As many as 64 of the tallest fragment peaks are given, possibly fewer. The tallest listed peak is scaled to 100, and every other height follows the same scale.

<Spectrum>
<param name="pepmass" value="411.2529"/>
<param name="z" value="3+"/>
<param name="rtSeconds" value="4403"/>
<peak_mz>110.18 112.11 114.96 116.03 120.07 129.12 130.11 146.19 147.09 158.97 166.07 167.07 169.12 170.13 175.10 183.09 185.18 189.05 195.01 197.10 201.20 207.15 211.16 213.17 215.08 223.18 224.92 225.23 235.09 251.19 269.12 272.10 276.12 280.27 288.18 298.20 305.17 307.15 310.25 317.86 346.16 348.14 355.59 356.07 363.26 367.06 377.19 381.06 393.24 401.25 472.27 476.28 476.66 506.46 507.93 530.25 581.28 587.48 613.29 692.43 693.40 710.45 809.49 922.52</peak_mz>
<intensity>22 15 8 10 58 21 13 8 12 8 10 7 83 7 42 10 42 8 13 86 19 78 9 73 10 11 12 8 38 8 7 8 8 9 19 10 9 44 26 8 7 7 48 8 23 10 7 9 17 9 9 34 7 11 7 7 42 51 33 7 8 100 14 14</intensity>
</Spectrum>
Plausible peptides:
#1 LPVLVPHISTR (near certain)
PTMs: none
Chemical formula: C57H98N16O14
Calculated monoisotopic mass: 1230.7448 Da
Error: -6.5 ppm
Backbone bonds with an ion: 9 of 10
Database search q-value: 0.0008
Species: Prymnesium parvum
Neutral mass: 1230.737 Da
Stretches of unproven order: L1-P2
Identified fragments:
110.18 immonium H
175.10 y1
183.09 a2
211.16 b2
276.12 y2
298.20 y5-H2O^2
307.15 y5^2
310.25 b3
346.16 y3-NH3
355.59 y6^2
363.26 y3
476.28 y4
613.29 y5
692.43 y6-H2O
693.40 y6-NH3
710.45 y6
809.49 y7
922.52 y8

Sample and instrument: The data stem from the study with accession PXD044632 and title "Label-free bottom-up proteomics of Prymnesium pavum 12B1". Derived from Prymnesium parvum. The peptides come from proteins digested with trypsin. Mass spectrometer: Orbitrap Fusion. Fragmentation method: HCD. MS2 resolution: low (0.5 m/z tolerance).